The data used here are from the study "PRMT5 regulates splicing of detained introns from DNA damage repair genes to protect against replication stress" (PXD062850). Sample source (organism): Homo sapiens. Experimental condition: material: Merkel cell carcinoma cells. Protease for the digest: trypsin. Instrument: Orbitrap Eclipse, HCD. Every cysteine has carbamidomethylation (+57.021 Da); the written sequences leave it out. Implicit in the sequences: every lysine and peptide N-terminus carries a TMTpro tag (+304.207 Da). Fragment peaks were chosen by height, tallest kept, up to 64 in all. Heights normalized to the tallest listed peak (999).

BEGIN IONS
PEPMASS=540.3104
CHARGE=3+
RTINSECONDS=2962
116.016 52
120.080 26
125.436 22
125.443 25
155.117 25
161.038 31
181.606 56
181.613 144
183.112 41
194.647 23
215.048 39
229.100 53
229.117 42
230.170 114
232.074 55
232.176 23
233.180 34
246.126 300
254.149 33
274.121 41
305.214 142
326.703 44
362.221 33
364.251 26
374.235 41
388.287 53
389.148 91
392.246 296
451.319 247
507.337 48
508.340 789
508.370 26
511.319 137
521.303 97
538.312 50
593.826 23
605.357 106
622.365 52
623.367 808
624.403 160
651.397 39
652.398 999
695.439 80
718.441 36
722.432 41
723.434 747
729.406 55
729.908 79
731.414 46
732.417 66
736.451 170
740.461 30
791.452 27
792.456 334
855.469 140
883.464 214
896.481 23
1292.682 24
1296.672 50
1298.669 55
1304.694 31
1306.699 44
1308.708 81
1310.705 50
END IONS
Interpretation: SFLACLDGK (0.99)
Calculated monoisotopic mass: 1617.9046 Da
Mass error: +3.0 ppm
Matched intensity: 73%
Backbone bonds with an ion: 7 of 8
Protein: A-kinase anchor protein 17A (AKAP17A, Q02040)
Species: Homo sapiens
Neutral mass: 1617.909 Da
Residues whose order the peaks leave open: F2-L3
Fragment ions:
- 652.398: b(3)
- 623.367: y(3)
- 508.340: y(2)
- 723.434: b(4)
- 246.126: internal-CL-CO
- 392.246: b(1)
- 451.319: y(1)
- 883.464: b(5)
- 736.451: y(4)
- 624.403: a(3)
- 305.214: whole tag
- 855.469: a(5)
- 511.319: a(2)
- 605.357: y(3)-H2O
- 521.303: b(2)-H2O
- 389.148: internal-CLD
- 695.439: a(4)
- 232.074: internal-AC
- 229.117: internal-LD
- 274.121: internal-CL
- 718.441: y(4)-H2O
- 120.080: immonium F
- 364.251: a(1)
- 896.481: y(5)